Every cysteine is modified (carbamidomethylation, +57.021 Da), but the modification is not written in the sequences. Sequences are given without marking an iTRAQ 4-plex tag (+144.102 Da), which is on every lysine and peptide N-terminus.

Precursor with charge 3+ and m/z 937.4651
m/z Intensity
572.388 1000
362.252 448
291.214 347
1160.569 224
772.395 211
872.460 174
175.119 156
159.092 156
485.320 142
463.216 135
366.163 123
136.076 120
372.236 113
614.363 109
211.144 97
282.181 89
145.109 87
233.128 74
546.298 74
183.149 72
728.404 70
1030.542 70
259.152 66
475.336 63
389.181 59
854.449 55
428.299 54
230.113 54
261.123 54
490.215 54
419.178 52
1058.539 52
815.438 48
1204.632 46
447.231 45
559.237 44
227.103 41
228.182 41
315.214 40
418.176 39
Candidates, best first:
* NLLENSGWVTQYTPYQPEVSQGR - 0.99
Molecular formula: C122[13C]3H188N33[15N]O40 | Calculated mass: 2809.3793 Da | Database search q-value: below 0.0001 | From protein: Glycine dehydrogenase (decarboxylating), mitochondrial (Gldc, Q91W43) | Taxon: Mus musculus | Neutral mass: 2809.373 Da | Order not fixed by the main ion series: V9-T13, P14-Q16, P17-E18, S20-G22
Assignments:
- 175.119: y1
- 447.231: y4
- 546.298: y5
- 772.395: y7
- 1160.569: y10
- 259.152: b1
- 372.236: b2
- 485.320: b3
- 614.363: b4
- 728.404: b5
- 815.438: b6
- 872.460: b7
- 1058.539: b8
- 854.449: b7-H2O
- 1030.542: a8
- 389.181: internal PYQ
- 136.076: imm Y
- 159.092: imm W
- 145.109: intact tag

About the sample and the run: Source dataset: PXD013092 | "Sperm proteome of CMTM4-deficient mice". Source organism: Mus musculus. Sample details: material: sperm; itraq mix: Cmtm4 knockout and wild type. The digestion used trypsin. The instrument was Q Exactive.